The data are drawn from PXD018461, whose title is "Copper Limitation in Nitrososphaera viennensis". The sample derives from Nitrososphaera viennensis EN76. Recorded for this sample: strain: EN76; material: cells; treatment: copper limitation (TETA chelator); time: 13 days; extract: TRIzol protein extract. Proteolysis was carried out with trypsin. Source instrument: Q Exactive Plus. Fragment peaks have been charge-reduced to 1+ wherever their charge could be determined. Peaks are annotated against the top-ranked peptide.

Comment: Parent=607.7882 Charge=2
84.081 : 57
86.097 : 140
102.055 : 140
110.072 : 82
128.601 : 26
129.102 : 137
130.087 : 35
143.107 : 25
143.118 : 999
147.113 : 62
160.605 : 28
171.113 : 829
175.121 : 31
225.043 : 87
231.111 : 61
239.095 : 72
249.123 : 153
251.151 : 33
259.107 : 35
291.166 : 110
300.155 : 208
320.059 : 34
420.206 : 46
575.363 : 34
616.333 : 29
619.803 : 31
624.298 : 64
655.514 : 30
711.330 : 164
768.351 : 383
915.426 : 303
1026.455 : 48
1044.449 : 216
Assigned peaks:
147.11: y1
291.17: y3
420.21: y4
624.30: y6
711.33: y7
768.35: y8
915.43: y9
171.11: b2
300.16: b3
129.10: y1-H2O
130.09: y1-NH3
1026.46: y10-H2O
143.12: a2
84.08: K-NH3 immonium
102.06: E immonium
Peptide: AVEFGSGFEGSK - 99%
Modified residues: none; Monoisotopic mass: 1213.5615 Da; Precursor mass error: +0.3 ppm; Cleavages seen: 8 of 11; Protein match: Chorismate synthase (aroC, A0A060HMH8); Species: Nitrososphaera viennensis; Measured neutral mass: 1213.562 Da; Order not fixed by the main ion series: A1-V2, G7-F8, G10-S11